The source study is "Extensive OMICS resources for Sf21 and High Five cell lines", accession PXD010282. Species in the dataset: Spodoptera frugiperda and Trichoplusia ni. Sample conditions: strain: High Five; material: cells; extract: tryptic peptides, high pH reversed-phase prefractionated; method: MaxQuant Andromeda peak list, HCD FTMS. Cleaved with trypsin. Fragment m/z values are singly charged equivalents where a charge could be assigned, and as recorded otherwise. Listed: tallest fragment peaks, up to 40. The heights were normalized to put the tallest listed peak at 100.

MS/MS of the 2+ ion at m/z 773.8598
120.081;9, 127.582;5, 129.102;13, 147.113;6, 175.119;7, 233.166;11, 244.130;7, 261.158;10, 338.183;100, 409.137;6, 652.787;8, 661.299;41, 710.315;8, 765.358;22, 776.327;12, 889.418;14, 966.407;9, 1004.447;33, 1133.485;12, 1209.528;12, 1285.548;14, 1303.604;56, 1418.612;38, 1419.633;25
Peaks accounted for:
  175.119 y1+ +R
  338.183 y2+ +Y
  661.299 y5+ +AHD
  776.327 y6+ +D
  889.418 y7+ +L
  1004.447 y8+ +D
  1133.485 y9+ +E
  1303.604 y11+ +GL
  1418.612 y12+ +N(deam)
  244.130 b2+ +KN(deam)
  1209.528 b11+
  765.358 prec-NH3++
Best hit: KN(deam)GLEDLDAHDYR, very high
Calculated monoisotopic mass: 1545.7060 Da
Error: -0.6 ppm
Matched intensity: 74%
Protein match: Bleomycin hydrolase (LOC113502864, A0A7E5WI75)
Species: Trichoplusia ni
Order not fixed by the main ion series: G3-L4, A9-D11